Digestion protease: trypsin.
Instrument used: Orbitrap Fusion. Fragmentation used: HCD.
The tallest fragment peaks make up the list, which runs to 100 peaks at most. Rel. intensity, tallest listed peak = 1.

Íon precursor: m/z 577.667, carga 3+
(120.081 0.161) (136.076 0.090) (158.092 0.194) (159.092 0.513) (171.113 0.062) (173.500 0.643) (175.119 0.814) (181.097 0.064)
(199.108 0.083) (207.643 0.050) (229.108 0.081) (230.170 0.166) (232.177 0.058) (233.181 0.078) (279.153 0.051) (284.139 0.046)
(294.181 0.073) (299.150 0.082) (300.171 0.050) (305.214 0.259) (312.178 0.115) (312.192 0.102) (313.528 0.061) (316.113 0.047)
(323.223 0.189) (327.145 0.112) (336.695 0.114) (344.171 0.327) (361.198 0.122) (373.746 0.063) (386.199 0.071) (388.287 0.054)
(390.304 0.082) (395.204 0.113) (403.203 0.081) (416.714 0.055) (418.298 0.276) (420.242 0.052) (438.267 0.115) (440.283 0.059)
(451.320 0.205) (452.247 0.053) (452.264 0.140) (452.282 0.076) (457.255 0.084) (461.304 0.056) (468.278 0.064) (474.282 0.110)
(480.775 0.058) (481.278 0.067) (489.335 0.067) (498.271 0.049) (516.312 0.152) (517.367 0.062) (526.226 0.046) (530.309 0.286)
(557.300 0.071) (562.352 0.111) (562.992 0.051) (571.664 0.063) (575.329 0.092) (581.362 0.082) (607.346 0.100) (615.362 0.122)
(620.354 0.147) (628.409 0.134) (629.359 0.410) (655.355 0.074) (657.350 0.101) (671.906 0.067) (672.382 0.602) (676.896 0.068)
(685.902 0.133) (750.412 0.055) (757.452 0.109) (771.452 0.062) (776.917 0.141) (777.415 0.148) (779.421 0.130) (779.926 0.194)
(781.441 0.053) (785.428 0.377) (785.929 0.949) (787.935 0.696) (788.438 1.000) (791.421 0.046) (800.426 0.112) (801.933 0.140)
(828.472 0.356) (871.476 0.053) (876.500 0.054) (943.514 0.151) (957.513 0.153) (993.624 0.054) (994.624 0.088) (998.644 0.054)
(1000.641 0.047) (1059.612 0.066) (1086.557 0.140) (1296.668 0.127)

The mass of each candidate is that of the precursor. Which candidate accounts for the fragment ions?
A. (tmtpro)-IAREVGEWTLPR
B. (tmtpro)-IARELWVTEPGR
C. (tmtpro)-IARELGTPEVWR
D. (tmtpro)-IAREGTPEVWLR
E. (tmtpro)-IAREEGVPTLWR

E, i.e. (tmtpro)-IAREEGVPTLWR. Counting the matched b and y ions gives 11 for A, 7 for B, 9 for C, 9 for D and 20 for E.

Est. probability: 99%
Fragment ions: {"158.09": "y(1)-NH3", "159.09": "immonium W", "171.11": "internal PT-CO", "175.12": "y(1)", "181.10": "internal PT-H2O", "199.11": "internal PT", "294.18": "internal PTL-H2O", "300.17": "internal LW", "305.21": "intact tag", "312.19": "internal PTL", "316.11": "internal EEG", "323.22": "b(3)++", "336.70": "y(5)++", "344.17": "y(2)-NH3", "361.20": "y(2)", "390.30": "a(1)", "418.30": "b(1)", "452.26": "b(5)++", "457.26": "y(3)-NH3", "474.28": "y(3)", "480.78": "b(6)++", "481.28": "b(6)++ 13C", "489.34": "b(2)", "498.27": "internal PTLW", "530.31": "b(7)++", "571.66": "parent-H2O+++", "575.33": "y(4)", "620.35": "b(9)-H2O++", "628.41": "b(3)-NH3", "629.36": "b(9)++", "655.36": "y(5)-NH3", "657.35": "y(11)++", "672.38": "y(5)", "676.90": "b(10)-H2O++", "685.90": "b(10)++", "757.45": "b(4)-NH3", "771.45": "y(6)", "828.47": "y(7)", "943.51": "b(6)-NH3", "957.51": "y(8)", "1059.61": "b(7)", "1086.56": "y(9)", "1296.67": "y(11)-NH3"}